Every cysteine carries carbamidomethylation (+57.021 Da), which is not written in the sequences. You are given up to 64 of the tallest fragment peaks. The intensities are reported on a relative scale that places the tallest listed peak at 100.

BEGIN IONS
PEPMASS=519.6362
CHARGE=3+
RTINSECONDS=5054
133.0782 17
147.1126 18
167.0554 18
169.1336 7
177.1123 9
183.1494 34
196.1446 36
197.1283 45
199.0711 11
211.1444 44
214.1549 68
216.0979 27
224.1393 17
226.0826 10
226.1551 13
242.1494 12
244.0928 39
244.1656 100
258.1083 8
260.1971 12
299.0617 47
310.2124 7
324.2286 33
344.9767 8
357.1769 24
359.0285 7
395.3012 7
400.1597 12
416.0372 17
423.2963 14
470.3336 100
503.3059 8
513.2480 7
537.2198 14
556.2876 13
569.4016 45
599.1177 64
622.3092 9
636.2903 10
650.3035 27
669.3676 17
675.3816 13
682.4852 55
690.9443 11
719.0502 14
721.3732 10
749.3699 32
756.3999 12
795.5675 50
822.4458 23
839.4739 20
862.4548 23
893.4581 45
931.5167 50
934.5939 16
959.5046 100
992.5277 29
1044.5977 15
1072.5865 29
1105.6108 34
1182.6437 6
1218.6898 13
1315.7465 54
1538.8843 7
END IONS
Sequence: QIPIIVHDFHIPK
Estimated confidence: 0.99
Molecular formula: C75H117N19O17
Monoisotopic mass: 1555.8875 Da
Mass error: -0.5 ppm
Observed mass: 1555.887 Da
Order not fixed by the main ion series: Q1-I2, D8-I11
Peaks accounted for: 147.1126 y1 +K; 244.1656 y2 +P; 756.3999 y6; 893.4581 y7 +H; 992.5277 y8 +V; 1105.6108 y9 +I; 1218.6898 y10 +I; 1315.7465 y11 +P; 242.1494 b2 +QI; 226.1551 y2-H2O; 224.1393 b2-H2O; 1182.6437 b10-H2O; 214.1549 a2; 324.2286 int(IPI); 400.1597 int(HDF); 423.2963 int(PIIV); 537.2198 int(HDFH); 675.3816 int(PIIVHD)
Another precursor seems to contribute: NELIVPLIK [z=2] - 244.0928 b2; 260.1971 y2; 357.1769 b3; 470.3336 y4; 569.4016 y5; 682.4852 y6; 795.5675 y7

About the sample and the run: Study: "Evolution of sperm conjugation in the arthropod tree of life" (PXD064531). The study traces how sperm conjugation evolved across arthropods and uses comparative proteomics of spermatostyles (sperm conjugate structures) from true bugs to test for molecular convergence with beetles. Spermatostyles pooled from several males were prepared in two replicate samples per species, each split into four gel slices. Peptides were produced with trypsin as the protease. Run on Orbitrap Fusion Lumos.